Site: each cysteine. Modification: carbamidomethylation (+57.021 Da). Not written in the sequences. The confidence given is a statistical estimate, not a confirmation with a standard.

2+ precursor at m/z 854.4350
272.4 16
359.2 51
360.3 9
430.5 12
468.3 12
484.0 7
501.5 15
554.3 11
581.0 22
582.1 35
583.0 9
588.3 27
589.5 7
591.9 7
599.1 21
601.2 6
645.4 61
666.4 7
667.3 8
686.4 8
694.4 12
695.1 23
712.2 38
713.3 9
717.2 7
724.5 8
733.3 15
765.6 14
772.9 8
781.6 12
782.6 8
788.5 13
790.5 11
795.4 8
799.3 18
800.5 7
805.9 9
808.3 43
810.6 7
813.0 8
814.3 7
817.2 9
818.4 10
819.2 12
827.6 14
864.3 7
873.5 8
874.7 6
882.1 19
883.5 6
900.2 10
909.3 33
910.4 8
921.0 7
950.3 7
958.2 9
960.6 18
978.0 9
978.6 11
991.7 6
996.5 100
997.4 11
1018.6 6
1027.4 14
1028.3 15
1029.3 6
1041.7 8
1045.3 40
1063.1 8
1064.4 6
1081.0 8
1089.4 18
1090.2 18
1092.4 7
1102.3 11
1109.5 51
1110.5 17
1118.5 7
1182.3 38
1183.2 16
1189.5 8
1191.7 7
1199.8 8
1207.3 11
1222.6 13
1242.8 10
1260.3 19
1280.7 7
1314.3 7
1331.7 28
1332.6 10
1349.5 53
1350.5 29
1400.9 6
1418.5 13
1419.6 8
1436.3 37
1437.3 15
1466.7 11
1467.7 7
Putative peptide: QLEDIISTYGSAASPR
How sure: firm
Modified residues: none
Formula: C73H118N20O27
Precursor error: +4.6 ppm
Share of listed intensity explained: 51%
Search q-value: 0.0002
Neutral mass: 1706.855 Da
Stretches of unproven order: E3-D4, P15-R16
Assigned peaks: 359.2 y3 | 360.3 y3 isotope | 582.1 b5-NH3 | 583.0 b5-NH3 isotope | 588.3 y6 | 589.5 y6 isotope | 599.1 b5 | 645.4 y7 | 695.1 b6-NH3 | 712.2 b6 | 713.3 b6 isotope | 790.5 y15 2+ | 799.3 b7 | 808.3 y8 | 883.5 b8-NH3 | 900.2 b8 | 909.3 y9 | 910.4 y9 isotope | 996.5 y10 | 997.4 y10 isotope | 1109.5 y11 | 1110.5 y11 isotope | 1189.5 b11-H2O | 1207.3 b11 | 1222.6 y12 | 1349.5 b13 | 1350.5 b13 isotope | 1418.5 b14-H2O | 1436.3 b14 | 1437.3 b14 isotope | 1466.7 y14 | 1467.7 y14 isotope

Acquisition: Sample from Mus musculus. Digest: trypsin. Measured on LTQ Orbitrap Discovery (CID). Fragments were measured at unit resolution, so match them within 0.5 m/z.